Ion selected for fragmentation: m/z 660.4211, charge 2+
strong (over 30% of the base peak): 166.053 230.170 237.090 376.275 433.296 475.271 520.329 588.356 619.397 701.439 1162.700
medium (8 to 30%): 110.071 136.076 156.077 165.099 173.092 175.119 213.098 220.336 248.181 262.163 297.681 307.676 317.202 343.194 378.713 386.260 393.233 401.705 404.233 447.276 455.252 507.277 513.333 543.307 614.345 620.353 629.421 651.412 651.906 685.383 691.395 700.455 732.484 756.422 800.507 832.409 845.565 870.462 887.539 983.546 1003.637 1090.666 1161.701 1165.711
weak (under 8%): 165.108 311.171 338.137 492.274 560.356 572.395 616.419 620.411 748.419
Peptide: (tmt)-SSALIVSGK(tmt)
Match confidence: 99%
Could also be: nothing close
Matched intensity: 46% | Bond coverage: 8 of 8 | Peptide ends: one end was not made by the enzyme | Stretches of unproven order: none
Peak assignments: whole tag (230.170), b1 (317.202), y1 (376.275), b2 (404.233), y2 (433.296), a3 (447.276), b3 (475.271), y3 (520.329), a4 (560.356), b4 (588.356), y4 (619.397), p-H2O^2 (651.412), p-NH3^2 (651.906), b5 (701.439), y5 (732.484), b6 (800.507), y6 (845.565), b7 (887.539), y8 (1003.637)

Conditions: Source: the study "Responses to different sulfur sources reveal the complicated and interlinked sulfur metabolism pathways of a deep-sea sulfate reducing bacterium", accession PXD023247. Organism of origin: Oceanidesulfovibrio marinus. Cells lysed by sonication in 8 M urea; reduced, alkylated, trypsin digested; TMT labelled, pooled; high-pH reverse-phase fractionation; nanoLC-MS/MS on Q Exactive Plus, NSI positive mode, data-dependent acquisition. Enzymatic digestion was performed using trypsin. Instrument and fragmentation method: Q Exactive Plus, HCD.